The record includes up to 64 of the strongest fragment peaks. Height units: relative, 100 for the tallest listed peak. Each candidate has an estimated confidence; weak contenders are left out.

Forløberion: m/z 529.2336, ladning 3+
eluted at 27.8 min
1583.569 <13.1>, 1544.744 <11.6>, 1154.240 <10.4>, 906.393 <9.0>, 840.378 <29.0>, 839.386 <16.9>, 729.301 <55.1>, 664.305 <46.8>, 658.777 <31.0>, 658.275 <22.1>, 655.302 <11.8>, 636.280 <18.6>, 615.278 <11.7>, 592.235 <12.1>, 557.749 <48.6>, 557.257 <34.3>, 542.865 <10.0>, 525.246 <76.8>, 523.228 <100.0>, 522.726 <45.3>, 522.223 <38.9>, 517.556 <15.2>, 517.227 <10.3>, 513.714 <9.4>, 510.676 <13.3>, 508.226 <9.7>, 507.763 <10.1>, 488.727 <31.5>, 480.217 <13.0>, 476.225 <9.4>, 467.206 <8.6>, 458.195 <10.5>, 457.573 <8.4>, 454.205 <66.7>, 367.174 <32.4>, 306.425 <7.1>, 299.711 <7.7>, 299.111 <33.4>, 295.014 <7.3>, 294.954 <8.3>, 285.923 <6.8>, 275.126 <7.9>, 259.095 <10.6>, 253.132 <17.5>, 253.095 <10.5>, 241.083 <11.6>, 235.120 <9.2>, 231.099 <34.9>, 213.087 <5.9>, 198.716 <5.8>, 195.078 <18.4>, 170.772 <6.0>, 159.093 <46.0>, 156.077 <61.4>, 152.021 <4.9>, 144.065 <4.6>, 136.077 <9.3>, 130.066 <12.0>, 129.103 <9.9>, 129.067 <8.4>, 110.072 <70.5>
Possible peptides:
- Q(+0.98)EVDHHWQASGGPH, near certain
Modified residues: deamidation on Q1; Elemental formula: C68H92N22O23; Mass error: +5.3 ppm; Cleavages seen: 9 of 13; Source protein: MAP kinase-activated protein kinase 3 (MAPKAPK3, Q16644); Position in protein: 83-96; Residues the ladder does not order: Q1-E2, V3-D4, W7-Q8
What each peak is:
* 110.072 = imm. H
* 156.077 = y1
* 159.093 = imm. W
* 231.099 = a2
* 235.120 = y2-H2O
* 241.083 = b2-H2O
* 253.095 = DH internal
* 253.132 = y2
* 259.095 = b2
* 275.126 = HH internal
* 367.174 = y4
* 454.205 = y5
* 458.195 = b7-H2O^2+
* 480.217 = y9-NH3^2+
* 488.727 = y9^2+
* 522.223 = b8-H2O^2+
* 522.726 = b8-H2O^2+ iso1
* 523.228 = parent-H2O^3+
* 525.246 = y6
* 557.257 = y10^2+
* 557.749 = b9-H2O^2+
* 592.235 = b5-H2O
* 636.280 = y7-NH3
* 655.302 = y12-H2O^2+
* 658.275 = b12-H2O^2+
* 658.777 = b12-NH3^2+
* 664.305 = y12^2+
* 729.301 = b6-H2O
* 839.386 = y8

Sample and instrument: Sample from Homo sapiens. Dissociation method: HCD.